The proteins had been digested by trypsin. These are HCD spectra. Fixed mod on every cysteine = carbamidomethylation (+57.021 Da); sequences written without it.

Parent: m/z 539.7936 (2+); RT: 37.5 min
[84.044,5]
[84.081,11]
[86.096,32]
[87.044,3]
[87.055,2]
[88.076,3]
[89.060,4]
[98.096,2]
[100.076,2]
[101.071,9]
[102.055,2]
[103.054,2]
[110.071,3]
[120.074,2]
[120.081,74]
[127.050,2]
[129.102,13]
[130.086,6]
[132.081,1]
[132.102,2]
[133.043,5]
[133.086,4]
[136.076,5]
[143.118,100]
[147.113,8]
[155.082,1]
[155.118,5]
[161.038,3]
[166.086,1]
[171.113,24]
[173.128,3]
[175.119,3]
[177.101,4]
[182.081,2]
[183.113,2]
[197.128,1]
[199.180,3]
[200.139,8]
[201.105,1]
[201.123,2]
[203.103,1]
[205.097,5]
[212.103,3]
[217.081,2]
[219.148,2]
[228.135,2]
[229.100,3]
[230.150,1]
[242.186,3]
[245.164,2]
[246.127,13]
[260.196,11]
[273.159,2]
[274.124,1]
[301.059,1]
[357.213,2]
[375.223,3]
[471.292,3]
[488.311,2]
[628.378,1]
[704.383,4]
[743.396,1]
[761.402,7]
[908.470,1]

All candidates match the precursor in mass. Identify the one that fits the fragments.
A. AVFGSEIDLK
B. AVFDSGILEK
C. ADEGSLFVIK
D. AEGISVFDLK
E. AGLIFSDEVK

Choice A, AVFGSEIDLK.

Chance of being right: 0.99
Peak identities: 84.044 = E-H2O immonium, 84.081 = K-NH3 immonium, 86.096 = L/I immonium, 102.055 = E immonium, 120.081 = F immonium, 129.102 = y1-H2O, 130.086 = y1-NH3, 143.118 = a2, 147.113 = y1, 171.113 = b2, 177.101 = internal FG-CO, 205.097 = internal FG, 217.081 = internal SE, 242.186 = y2-H2O, 260.196 = y2, 357.213 = y3-H2O, 375.223 = y3, 488.311 = y4, 704.383 = y6, 743.396 = y7-H2O, 761.402 = y7, 908.470 = y8